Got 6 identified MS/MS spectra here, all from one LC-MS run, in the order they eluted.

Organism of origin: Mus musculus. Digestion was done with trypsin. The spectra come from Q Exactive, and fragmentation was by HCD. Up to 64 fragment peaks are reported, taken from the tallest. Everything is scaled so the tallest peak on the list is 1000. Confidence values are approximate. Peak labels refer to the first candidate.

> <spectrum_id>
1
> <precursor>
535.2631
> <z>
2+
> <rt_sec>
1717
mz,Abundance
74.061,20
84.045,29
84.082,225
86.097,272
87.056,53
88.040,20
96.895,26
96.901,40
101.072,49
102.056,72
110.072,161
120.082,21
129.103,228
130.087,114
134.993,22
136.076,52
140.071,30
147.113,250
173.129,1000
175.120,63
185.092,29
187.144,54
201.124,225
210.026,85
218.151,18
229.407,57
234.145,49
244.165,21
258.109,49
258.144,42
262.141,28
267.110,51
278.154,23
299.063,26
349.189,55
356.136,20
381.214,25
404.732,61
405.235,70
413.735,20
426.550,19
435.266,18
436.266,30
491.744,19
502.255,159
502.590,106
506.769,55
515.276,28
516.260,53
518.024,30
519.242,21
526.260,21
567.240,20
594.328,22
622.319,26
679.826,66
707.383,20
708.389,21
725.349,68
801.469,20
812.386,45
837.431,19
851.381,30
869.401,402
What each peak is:
147.11 y1
218.15 y2
381.21 y3
725.35 y6
812.39 y7
869.40 y8
491.74 y9^2
201.12 b2
258.14 b3
129.10 y1-H2O
130.09 y1-NH3
173.13 a2
526.26 parent-H2O^2
258.11 int(QE)
84.05 E-H2O immonium
84.08 K-NH3 immonium
86.10 L/I immonium
101.07 Q immonium
102.06 E immonium
136.08 Y immonium
Peptide call: SLGSSQEYAK (99%)
Cleavages seen: 7 of 9 | Organism: Mus musculus | Order not shown by the fragments: S5-E7

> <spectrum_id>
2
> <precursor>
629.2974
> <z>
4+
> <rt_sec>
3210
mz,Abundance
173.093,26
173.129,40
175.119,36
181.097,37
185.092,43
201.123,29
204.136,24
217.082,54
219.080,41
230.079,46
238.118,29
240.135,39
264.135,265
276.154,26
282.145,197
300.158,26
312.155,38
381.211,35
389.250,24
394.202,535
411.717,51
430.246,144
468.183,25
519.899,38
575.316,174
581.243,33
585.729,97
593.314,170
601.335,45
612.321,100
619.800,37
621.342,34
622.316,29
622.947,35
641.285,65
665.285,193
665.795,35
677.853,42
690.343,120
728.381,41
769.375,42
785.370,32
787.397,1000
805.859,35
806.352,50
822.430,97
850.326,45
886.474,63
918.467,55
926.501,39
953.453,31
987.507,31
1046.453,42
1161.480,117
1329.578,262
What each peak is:
389.25 y3
575.32 y5
690.34 y6
787.40 y7
394.20 y7^2
886.47 y8
987.51 y9
593.31 y11^2
230.08 b3
850.33 b8
1046.45 b10
1161.48 b11
581.24 b11^2
1329.58 b13
665.29 b13^2
769.38 y7-H2O
805.86 b16-H2O^2
806.35 b16-NH3^2
173.13 int(TV-CO)
201.12 int(TV)
217.08 int(SE)
282.15 int(PTT-H2O)
300.16 int(PTT)
312.16 int(PVD)
Peptide call: GGDM(ox)SEEKPVDPAPTTVPDGENKK (90%)
Cleavages seen: 11 of 23 | Organism: Mus musculus | Order not shown by the fragments: G1-D3, M4-K8, P9-V10, P12-A13, P14-T15, G20-E21, N22-K24

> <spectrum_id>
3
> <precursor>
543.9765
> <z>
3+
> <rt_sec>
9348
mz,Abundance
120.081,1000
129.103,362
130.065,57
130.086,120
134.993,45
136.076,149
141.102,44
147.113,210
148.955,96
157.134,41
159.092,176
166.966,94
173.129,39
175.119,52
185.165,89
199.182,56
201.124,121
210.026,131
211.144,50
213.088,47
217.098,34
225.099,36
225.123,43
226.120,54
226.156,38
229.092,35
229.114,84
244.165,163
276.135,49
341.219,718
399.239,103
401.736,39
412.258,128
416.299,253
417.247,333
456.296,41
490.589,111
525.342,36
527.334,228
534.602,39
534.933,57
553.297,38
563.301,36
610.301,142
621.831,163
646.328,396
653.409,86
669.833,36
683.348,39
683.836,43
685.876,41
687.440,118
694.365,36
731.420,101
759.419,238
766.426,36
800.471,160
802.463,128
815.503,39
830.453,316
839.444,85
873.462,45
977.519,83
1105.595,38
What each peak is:
147.11 y1
244.17 y2
341.22 y3
412.26 y4
525.34 y5
653.41 y6
800.47 y7
646.33 b6
759.42 b7
830.45 b8
977.52 b9
1105.60 b10
553.30 b10^2
129.10 y1-H2O
130.09 y1-NH3
226.16 y2-H2O
731.42 a7
802.46 a8
276.14 int(FQ)
120.08 F immonium
Peptide call: IRGGFDLAFQLAPPK (99%)
Cleavages seen: 9 of 14 | Organism: Mus musculus | Order not shown by the fragments: I1-D6

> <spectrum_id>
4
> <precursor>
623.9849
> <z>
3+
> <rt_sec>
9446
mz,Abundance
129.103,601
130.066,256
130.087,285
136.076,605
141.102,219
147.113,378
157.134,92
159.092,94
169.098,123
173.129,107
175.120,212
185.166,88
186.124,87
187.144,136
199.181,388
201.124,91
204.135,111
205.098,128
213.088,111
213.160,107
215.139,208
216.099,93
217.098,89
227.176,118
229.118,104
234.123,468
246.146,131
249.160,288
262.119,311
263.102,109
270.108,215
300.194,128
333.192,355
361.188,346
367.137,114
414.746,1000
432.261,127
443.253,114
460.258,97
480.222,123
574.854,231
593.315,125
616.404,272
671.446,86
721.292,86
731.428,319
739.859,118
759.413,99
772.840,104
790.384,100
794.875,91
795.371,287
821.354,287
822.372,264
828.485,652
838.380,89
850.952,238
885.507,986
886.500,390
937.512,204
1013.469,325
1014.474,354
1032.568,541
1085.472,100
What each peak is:
147.11 y1
616.40 y6
731.43 y7
828.49 y8
414.75 y8^2
885.51 y9
443.25 y9^2
1032.57 y10
838.38 b7
129.10 y1-H2O
130.09 y1-NH3
300.19 y6-NH3^2
721.29 b6-H2O
821.35 b7-NH3
249.16 a2
270.11 int(GPD)
136.08 Y immonium
Peptide call: LYNTC(cam)SVFGPDGSLLVK (90%)
Cleavages seen: 6 of 16 | Organism: Mus musculus | Order not shown by the fragments: L1-V7, G12-V16

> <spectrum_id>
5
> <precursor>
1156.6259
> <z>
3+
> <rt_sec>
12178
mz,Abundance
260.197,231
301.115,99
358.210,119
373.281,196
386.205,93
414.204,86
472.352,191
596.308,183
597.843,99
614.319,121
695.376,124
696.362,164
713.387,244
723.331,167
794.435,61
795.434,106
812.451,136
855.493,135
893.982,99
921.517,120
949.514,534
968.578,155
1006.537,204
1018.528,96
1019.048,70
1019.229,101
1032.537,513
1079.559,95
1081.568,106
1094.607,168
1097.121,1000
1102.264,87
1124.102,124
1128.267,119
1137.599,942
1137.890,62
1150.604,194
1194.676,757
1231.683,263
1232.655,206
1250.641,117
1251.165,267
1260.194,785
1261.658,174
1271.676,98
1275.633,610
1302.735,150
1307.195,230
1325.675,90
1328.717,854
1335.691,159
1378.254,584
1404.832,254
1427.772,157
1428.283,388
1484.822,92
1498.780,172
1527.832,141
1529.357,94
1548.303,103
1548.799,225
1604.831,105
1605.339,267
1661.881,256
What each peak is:
260.20 y2
373.28 y3
472.35 y4
855.49 y8
968.58 y9
1194.68 y11
597.84 y11^2
1404.83 y13
1097.12 y19^2
1231.68 y22^2
1260.19 y23^2
1328.72 y24^2
1378.25 y25^2
1427.77 y26^2
1527.83 y28^2
1094.61 y30^3
301.12 b3
414.20 b4
614.32 b6
713.39 b7
812.45 b8
949.51 b9
1006.54 b10
1275.63 b13
893.98 b17^2
1032.54 b19^2
1137.60 b21^2
1250.64 b23^2
1307.20 b24^2
1335.69 b25^2
1498.78 b28^2
1548.30 b29^2
1604.83 b30^2
1251.17 y23-H2O^2
596.31 b6-H2O
695.38 b7-H2O
696.36 b7-NH3
794.44 b8-H2O
795.43 b8-NH3
386.21 a4
921.52 a9
1150.60 parent-H2O^3
1428.28 y26^2 isotope
1548.80 b29^2 isotope
1605.34 b30^2 isotope
Peptide call: GENLSLVVHGPGDIRLENYPIPELGPNDVLLK (99%)
Cleavages seen: 18 of 31 | Organism: Mus musculus | Order not shown by the fragments: G1-E2, S5-L6, P11-D13, I14-E17, N18-Y19, P20-I21, P22-E23, P26-D28, L31-K32

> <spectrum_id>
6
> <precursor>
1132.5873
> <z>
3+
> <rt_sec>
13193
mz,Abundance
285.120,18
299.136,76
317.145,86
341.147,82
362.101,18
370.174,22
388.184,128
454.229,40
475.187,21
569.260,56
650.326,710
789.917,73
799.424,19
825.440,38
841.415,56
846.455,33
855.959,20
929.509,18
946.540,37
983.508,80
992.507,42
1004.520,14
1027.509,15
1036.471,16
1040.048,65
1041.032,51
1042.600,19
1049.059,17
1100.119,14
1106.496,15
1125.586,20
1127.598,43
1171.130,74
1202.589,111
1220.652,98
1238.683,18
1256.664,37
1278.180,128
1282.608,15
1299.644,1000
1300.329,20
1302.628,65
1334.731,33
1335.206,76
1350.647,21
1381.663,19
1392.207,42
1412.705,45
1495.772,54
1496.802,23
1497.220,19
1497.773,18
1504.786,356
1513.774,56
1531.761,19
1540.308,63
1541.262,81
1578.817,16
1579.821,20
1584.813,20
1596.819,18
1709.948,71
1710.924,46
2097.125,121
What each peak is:
1202.59 y10
1299.64 y11
650.33 y11^2
1412.71 y12
1513.77 y13
1584.81 y14
1127.60 y20^2
1171.13 y21^2
1220.65 y22^2
1334.73 y24^2
1392.21 y25^2
1504.79 y27^2
1540.31 y28^2
317.15 b3
388.18 b4
841.42 b8
992.51 b19^2
2097.13 b20
1049.06 b20^2
1278.18 b24^2
1282.61 y11-NH3
1495.77 y13-H2O
1531.76 y28-NH3^2
299.14 b3-H2O
370.17 b4-H2O
983.51 b19-H2O^2
1040.05 b20-H2O^2
341.15 int(PQD)
454.23 int(PQDI)
569.26 int(PQDID)
Peptide call: STQAPQDIDVSPRLVGFATIPPTYTMSFLSR (90%)
Cleavages seen: 14 of 30 | Organism: Mus musculus | Order not shown by the fragments: S1-Q3, P5-Q6, P12-F17, P22-Y24, T25-R31